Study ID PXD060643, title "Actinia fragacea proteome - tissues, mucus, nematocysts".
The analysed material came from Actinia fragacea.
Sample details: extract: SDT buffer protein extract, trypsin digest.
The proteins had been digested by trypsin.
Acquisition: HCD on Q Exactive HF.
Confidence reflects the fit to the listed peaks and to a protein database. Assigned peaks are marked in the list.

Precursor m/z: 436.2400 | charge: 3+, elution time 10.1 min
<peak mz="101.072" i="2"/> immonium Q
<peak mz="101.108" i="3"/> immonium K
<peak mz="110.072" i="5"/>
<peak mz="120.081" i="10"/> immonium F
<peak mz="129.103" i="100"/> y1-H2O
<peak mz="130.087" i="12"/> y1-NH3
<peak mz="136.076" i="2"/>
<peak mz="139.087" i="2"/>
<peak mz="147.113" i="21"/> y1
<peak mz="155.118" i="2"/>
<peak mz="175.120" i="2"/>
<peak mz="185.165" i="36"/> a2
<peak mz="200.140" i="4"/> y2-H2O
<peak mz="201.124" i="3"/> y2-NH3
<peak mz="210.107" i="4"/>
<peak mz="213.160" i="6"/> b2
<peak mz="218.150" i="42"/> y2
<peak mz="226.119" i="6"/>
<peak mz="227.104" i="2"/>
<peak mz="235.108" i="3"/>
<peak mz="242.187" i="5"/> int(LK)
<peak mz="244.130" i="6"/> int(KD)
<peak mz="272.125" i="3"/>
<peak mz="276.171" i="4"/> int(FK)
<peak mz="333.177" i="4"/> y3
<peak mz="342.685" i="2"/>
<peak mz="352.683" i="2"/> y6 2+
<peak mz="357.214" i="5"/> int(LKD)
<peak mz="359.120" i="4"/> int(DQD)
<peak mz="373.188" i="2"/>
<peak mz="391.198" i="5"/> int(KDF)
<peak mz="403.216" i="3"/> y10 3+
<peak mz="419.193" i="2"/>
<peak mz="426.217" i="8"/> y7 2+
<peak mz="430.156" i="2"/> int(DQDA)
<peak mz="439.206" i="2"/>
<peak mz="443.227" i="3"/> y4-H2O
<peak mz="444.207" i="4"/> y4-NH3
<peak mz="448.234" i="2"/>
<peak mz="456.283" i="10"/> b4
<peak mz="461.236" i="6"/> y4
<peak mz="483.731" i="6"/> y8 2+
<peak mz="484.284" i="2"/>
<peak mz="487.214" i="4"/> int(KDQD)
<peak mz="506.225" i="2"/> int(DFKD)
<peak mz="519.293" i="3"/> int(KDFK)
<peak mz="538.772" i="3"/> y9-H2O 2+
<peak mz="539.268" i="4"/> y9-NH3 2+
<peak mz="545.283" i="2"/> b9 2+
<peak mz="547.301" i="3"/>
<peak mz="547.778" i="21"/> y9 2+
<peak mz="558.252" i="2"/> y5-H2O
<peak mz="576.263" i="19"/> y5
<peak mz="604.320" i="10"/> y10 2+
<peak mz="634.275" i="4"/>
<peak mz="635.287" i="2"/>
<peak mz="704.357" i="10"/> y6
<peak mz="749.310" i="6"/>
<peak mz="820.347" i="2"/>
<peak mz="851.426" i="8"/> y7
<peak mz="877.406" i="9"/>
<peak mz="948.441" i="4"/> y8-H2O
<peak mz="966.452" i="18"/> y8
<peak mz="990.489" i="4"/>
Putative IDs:
1. VLKDFKDQDAK | confident
Calculated mass: 1305.6929 Da; Precursor mass error: +4.1 ppm; Intensity explained: 86%; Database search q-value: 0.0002; Residues the ladder does not order: none